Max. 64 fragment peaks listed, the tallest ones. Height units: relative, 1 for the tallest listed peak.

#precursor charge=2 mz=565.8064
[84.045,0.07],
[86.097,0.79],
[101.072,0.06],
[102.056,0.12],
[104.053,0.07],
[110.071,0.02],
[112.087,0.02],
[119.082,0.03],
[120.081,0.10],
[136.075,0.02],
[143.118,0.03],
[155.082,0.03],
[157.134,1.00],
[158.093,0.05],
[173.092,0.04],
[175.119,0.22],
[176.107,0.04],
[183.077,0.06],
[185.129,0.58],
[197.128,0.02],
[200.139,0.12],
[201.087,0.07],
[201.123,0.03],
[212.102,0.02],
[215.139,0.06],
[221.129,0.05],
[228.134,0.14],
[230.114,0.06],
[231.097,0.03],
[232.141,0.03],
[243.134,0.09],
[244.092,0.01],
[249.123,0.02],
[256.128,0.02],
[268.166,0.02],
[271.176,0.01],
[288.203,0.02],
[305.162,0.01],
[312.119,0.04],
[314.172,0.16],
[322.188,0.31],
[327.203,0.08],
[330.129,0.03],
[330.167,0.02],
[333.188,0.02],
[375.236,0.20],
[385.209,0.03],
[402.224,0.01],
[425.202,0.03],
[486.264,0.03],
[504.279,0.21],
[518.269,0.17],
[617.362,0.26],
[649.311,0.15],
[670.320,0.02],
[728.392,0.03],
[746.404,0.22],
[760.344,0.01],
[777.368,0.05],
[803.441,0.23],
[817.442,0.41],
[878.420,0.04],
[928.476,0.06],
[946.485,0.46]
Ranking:
- ALEAEIESLR: 0.99
Modifications: none
Elemental formula: C48H83N13O18
Calculated mass: 1129.5979 Da
Error: +0.3 ppm
Matched intensity: 72%
Bond coverage: 8 of 9
Protein match: Uncharacterized protein (Pden_1882, A1B383)
Protein positions: 127-136
Organism: Paracoccus denitrificans
Measured neutral mass: 1129.598 Da
Fragment matches:
[84.045,0.07] = immonium E-H2O,
[86.097,0.79] = immonium L/I,
[101.072,0.06] = unknown,
[102.056,0.12] = immonium E,
[104.053,0.07] = unknown,
[110.071,0.02] = unknown,
[112.087,0.02] = immonium R-NH3,
[119.082,0.03] = unknown,
[120.081,0.10] = unknown,
[136.075,0.02] = unknown,
[143.118,0.03] = unknown,
[155.082,0.03] = unknown,
[157.134,1.00] = a2,
[158.093,0.05] = y1-NH3,
[173.092,0.04] = internal-EA-CO,
[175.119,0.22] = y1,
[176.107,0.04] = unknown,
[183.077,0.06] = internal-EA-H2O,
[185.129,0.58] = b2,
[197.128,0.02] = unknown,
[200.139,0.12] = unknown,
[201.087,0.07] = internal-EA,
[201.123,0.03] = internal-SL,
[212.102,0.02] = unknown,
[215.139,0.06] = internal-LE-CO,
[221.129,0.05] = unknown,
[228.134,0.14] = unknown,
[230.114,0.06] = unknown,
[231.097,0.03] = unknown,
[232.141,0.03] = unknown,
[243.134,0.09] = internal-LE,
[244.092,0.01] = unknown,
[249.123,0.02] = unknown,
[256.128,0.02] = unknown,
[268.166,0.02] = unknown,
[271.176,0.01] = y2-NH3,
[288.203,0.02] = y2,
[305.162,0.01] = unknown,
[312.119,0.04] = internal-EAE-H2O,
[314.172,0.16] = b3,
[322.188,0.31] = unknown,
[327.203,0.08] = unknown,
[330.129,0.03] = internal-EAE,
[330.167,0.02] = internal-IES,
[333.188,0.02] = unknown,
[375.236,0.20] = y3,
[385.209,0.03] = b4,
[402.224,0.01] = unknown,
[425.202,0.03] = unknown,
[486.264,0.03] = y4-H2O,
[504.279,0.21] = y4,
[518.269,0.17] = unknown,
[617.362,0.26] = y5,
[649.311,0.15] = unknown,
[670.320,0.02] = unknown,
[728.392,0.03] = y6-H2O,
[746.404,0.22] = y6,
[760.344,0.01] = unknown,
[777.368,0.05] = unknown,
[803.441,0.23] = unknown,
[817.442,0.41] = y7,
[878.420,0.04] = unknown,
[928.476,0.06] = y8-H2O,
[946.485,0.46] = y8

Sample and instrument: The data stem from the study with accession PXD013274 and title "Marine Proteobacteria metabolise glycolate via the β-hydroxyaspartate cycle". The sample was taken from Paracoccus denitrificans PD1222. Recorded for this sample: strain: PD1222; material: cells; time: mid-exponential phase; extract: SDS lysate, tryptic peptides (SP3). Protease for the digest: trypsin. Instrument | Q Exactive.